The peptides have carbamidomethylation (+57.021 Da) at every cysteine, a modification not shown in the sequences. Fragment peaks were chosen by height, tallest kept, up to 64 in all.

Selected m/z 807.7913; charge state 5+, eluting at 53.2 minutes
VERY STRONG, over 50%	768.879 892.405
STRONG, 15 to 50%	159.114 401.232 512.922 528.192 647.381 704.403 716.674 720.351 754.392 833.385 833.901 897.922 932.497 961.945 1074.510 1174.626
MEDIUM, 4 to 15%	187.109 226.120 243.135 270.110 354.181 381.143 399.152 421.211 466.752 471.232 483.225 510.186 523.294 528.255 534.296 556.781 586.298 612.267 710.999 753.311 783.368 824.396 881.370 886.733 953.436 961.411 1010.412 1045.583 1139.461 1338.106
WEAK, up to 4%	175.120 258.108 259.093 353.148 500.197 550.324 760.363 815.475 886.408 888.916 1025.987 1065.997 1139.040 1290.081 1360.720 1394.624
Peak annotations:
175.120: y1
586.298: y5
754.392: y7
556.781: y10++
720.351: y13++
768.879: y14++
512.922: y14+++
897.922: y16++
961.945: y17++
1025.987: y18++
1074.510: y19++
716.674: y19+++
1139.040: y20++
1338.106: y24++
892.405: y24+++
187.109: b2
1360.720: b13
471.232: y4-H2O
760.363: y14-NH3++
824.396: y15-H2O++
888.916: y16-H2O++
953.436: y17-NH3++
1065.997: y19-NH3++
815.475: b8-H2O
159.114: a2
226.120: int PQ
243.135: int EL
258.108: int QE
259.093: int EE
270.110: int PGD
354.181: int PQQ
399.152: int EPGD
421.211: int PPPE
483.225: int EPQQ
534.296: int PPPEL
550.324: int PPELI
612.267: int PQQEE
647.381: int PPPELI
Best candidate: SVPPPELIGPMLEPGDEEPQQEEPPTESRDPAPGQER
Estimated confidence: 90%
Modified residues: none
Molecular formula: C172H268N46O64S
Backbone bonds with an ion: 13 of 36
Source protein: X antigen family member 3 (XAGE3, Q8WTP9)
Order not fixed by the main ion series: S1-V2, P3-E13, P14-E17, P25-E27, S28-D30, P31-A32, P33-E36

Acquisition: Organism: Homo sapiens. Protein digestion was performed with trypsin. The fragments were produced by HCD.